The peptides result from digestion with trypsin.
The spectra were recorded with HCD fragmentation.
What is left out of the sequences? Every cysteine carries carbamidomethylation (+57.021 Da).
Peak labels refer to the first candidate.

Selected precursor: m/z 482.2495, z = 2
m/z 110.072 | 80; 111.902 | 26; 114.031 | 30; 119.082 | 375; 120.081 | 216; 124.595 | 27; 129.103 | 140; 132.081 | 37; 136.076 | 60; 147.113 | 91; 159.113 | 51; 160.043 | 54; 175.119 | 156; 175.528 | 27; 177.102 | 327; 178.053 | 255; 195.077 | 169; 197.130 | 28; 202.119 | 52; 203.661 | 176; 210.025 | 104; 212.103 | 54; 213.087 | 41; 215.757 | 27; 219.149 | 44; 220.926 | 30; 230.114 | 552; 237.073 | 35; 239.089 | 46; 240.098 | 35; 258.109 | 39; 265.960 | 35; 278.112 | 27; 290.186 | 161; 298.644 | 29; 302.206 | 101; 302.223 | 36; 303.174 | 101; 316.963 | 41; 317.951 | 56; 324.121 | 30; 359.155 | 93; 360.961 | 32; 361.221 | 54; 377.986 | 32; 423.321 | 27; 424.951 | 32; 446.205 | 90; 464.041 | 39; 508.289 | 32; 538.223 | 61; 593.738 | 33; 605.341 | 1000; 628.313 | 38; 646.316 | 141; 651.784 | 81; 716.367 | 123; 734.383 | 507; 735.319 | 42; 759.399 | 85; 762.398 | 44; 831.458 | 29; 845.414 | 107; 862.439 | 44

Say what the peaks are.
175.119 is y(1); 361.221 is y(3); 508.289 is y(4); 605.341 is y(5); 303.174 is y(5)++; 734.383 is y(6); 862.439 is y(7); 230.114 is b(2); 359.155 is b(3); 716.367 is y(6)-H2O; 845.414 is y(7)-NH3; 212.103 is b(2)-H2O; 213.087 is b(2)-NH3; 202.119 is a(2); 240.098 is internal QE-H2O; 258.109 is internal QE; 120.081 is F immonium

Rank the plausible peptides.
TQEPFSVR
Confidence in the match: confident, 99%
Close rivals: none found